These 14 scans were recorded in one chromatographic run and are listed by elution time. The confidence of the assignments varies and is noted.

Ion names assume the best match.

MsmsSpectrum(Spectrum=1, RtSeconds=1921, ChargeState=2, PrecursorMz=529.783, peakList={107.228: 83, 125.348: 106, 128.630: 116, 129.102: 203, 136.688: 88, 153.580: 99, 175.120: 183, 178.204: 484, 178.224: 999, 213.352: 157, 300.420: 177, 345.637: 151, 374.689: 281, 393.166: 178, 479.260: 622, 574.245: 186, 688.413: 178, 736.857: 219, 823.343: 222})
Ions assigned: none
Ranked matches: unidentified

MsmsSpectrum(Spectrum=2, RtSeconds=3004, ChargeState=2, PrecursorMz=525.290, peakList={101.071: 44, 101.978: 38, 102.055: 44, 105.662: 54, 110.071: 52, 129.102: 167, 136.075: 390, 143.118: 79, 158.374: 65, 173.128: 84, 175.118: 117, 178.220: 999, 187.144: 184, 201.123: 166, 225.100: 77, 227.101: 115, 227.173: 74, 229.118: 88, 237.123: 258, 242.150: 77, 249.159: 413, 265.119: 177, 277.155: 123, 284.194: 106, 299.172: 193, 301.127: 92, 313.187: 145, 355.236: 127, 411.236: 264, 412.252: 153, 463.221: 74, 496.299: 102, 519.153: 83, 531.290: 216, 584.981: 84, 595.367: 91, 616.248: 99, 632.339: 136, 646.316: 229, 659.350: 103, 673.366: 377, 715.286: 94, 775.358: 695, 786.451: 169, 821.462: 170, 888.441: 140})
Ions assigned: none
Ranked matches: none found

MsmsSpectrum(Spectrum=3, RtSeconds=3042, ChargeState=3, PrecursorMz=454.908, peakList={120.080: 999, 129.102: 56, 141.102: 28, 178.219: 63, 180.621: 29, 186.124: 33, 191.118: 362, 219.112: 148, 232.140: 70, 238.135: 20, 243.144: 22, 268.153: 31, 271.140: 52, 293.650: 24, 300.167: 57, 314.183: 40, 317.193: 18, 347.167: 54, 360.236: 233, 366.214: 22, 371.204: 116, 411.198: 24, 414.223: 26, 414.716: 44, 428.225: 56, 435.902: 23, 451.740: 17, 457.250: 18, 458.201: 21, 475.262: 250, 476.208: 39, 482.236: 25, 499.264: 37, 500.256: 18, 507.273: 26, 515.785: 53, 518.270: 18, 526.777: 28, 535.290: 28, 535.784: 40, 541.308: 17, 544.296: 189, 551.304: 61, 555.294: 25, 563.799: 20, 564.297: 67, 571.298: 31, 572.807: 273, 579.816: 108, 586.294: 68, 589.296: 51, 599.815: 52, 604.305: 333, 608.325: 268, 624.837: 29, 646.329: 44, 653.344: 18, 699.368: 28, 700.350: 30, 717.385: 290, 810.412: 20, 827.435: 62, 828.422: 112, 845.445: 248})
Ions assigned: none
Ranked matches: no peptide assigned

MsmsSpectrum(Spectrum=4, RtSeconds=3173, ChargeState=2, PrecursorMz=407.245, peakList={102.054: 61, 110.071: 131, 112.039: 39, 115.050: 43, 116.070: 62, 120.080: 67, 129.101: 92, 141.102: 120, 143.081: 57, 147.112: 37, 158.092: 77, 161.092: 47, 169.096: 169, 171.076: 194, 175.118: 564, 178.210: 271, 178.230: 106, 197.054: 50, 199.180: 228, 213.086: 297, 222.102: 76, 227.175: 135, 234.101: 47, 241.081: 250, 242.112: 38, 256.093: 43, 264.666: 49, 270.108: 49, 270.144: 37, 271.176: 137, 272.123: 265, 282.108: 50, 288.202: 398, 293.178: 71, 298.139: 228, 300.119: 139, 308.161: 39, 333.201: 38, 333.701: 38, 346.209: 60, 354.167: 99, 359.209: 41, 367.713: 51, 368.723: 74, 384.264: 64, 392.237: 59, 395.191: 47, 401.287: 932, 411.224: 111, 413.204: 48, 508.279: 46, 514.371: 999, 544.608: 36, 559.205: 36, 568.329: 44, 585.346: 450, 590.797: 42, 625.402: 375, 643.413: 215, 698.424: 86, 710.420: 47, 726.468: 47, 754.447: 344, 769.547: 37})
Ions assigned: 112.039 (b_1), 158.092 (y_1-NH3), 175.118 (y_1), 213.086 (b_2), 271.176 (y_2-NH3), 288.202 (y_2), 308.161 (b_3-H2O), 395.191 (b_4-H2O), 401.287 (y_3), 413.204 (b_4), 508.279 (b_5-H2O)
Ranked matches:
1. [Gln->pyro-Glu]-QTLSILR (prob. 0.35)
2. [Gln->pyro-Glu]-QTSLILR (prob. 0.25)
3. anything else (prob. 0.40)
The peaks leave doubt about the order of one residue pair.

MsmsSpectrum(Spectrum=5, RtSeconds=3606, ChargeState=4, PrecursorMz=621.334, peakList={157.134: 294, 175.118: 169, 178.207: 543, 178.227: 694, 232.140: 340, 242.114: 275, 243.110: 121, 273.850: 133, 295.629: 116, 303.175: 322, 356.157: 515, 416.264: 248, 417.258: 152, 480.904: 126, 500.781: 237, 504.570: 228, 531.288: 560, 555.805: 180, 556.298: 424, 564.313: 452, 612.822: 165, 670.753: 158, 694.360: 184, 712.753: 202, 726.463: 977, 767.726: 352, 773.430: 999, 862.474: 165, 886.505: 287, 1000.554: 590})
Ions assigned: none
Ranked matches: unknown

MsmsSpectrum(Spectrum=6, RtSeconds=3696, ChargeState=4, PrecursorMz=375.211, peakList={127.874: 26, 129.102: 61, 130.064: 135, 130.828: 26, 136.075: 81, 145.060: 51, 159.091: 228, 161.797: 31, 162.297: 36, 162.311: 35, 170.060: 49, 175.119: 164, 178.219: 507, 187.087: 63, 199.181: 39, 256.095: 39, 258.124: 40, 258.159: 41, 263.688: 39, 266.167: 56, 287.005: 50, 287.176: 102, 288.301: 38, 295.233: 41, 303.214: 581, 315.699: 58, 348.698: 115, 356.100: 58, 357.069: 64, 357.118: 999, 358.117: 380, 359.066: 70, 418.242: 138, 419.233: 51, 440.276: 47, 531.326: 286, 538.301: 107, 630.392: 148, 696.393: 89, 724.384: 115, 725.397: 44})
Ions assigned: none
Ranked matches: not identified

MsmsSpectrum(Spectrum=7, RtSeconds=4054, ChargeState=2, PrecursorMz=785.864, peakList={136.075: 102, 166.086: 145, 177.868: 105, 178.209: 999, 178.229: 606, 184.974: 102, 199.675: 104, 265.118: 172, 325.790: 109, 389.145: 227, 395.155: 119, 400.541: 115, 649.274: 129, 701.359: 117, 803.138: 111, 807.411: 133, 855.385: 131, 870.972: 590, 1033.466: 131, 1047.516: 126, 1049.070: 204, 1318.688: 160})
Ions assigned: none
Ranked matches: unassigned

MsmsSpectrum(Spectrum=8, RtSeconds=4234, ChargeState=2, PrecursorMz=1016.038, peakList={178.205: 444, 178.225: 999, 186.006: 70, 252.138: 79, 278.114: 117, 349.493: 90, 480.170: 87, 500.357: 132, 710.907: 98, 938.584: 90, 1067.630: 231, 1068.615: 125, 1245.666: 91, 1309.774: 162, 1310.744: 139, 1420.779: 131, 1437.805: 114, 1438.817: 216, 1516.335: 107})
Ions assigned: none
Ranked matches: no confident match

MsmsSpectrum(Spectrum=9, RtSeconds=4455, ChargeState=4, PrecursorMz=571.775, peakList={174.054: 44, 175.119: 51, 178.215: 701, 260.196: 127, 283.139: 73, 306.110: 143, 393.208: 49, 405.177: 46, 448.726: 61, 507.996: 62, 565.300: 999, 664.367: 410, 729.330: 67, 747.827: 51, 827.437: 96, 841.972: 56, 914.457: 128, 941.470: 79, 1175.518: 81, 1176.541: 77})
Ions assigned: none
Ranked matches: not identified

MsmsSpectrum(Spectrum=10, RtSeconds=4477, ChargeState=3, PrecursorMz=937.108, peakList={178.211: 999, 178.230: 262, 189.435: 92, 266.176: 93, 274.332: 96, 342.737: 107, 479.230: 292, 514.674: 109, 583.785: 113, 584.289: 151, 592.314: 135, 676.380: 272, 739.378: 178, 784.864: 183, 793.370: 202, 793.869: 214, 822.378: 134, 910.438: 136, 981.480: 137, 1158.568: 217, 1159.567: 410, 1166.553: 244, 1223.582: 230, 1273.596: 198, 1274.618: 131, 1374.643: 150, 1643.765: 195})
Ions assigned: none
Ranked matches: no peptide assigned

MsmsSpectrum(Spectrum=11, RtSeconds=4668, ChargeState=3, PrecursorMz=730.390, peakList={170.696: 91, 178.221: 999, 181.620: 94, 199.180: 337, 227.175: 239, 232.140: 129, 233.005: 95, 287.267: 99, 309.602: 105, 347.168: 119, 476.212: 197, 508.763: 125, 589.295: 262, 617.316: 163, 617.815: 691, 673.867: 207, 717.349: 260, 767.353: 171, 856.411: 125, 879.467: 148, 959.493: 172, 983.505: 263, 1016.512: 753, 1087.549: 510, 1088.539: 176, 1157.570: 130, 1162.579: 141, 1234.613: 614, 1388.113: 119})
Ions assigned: none
Ranked matches: unknown

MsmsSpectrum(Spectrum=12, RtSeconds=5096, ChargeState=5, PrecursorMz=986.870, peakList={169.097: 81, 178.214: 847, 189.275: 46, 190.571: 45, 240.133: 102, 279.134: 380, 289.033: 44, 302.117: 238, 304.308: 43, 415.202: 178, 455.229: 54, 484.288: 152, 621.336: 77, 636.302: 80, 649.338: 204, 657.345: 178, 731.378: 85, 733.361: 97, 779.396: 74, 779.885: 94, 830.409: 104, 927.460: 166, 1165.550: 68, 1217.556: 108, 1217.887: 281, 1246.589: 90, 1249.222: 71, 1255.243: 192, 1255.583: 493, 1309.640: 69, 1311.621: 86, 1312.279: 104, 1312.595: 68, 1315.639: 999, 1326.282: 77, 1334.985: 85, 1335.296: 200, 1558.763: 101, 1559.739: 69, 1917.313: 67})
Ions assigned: none
Ranked matches: unidentified

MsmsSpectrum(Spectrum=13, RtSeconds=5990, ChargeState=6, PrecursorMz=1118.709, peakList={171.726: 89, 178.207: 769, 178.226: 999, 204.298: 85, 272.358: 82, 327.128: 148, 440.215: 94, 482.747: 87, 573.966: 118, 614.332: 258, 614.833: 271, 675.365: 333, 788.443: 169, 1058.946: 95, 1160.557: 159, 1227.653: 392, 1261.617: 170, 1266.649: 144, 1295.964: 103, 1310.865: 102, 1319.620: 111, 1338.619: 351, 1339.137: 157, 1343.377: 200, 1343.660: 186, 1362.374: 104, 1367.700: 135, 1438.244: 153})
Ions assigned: none
Ranked matches: not identified

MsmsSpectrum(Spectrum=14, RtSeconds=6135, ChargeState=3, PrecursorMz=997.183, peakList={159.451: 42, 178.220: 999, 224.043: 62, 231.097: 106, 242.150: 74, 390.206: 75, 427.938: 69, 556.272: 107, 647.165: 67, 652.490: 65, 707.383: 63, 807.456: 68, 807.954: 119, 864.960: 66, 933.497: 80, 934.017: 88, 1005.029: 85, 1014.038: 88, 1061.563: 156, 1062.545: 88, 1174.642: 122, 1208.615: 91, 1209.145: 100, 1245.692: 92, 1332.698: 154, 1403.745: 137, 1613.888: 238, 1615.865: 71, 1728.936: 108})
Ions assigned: 231.097 (b_2), 242.150 (int(IQ)), 390.206 (int(LFE)), 556.272 (b_5-H2O), 807.456 (y_14++), 807.954 (y_14++ iso1), 864.960 (y_15++), 933.497 (y_7), 1005.029 (y_18-H2O++), 1014.038 (y_18++), 1061.563 (y_8), 1174.642 (y_9), 1245.692 (y_10), 1332.698 (y_11), 1403.745 (y_12), 1613.888 (y_14), 1728.936 (y_15)
Ranked matches:
1. TEETLFEIQGIDPIASAIQNLK[GG]TTDK (prob. 0.90)
Stretches of unproven order: T1-E2, E3-I8, Q9-I11, P13-I14, N20-K26

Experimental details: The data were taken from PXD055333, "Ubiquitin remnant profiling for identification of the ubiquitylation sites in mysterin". Source species: Homo sapiens. The study maps ubiquitylation sites in the ubiquitin ligase mysterin by ubiquitin remnant (K-ε-GG) profiling. HEK293T cells transiently expressed FLAG-tagged wild-type mysterin or its RING finger, RZ finger, ATPase, or combined mutants, or an empty mock control, each in duplicate. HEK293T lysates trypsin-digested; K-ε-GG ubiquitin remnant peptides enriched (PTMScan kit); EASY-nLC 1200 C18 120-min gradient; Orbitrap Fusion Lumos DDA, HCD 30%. The sample: strain: HEK293T; material: cells; genotype: mysterin wild type overexpression; extract: K-ε-GG ubiquitin remnant peptide enrichment. Peptides were produced with trypsin as the protease. Measured on Orbitrap Fusion Lumos (HCD).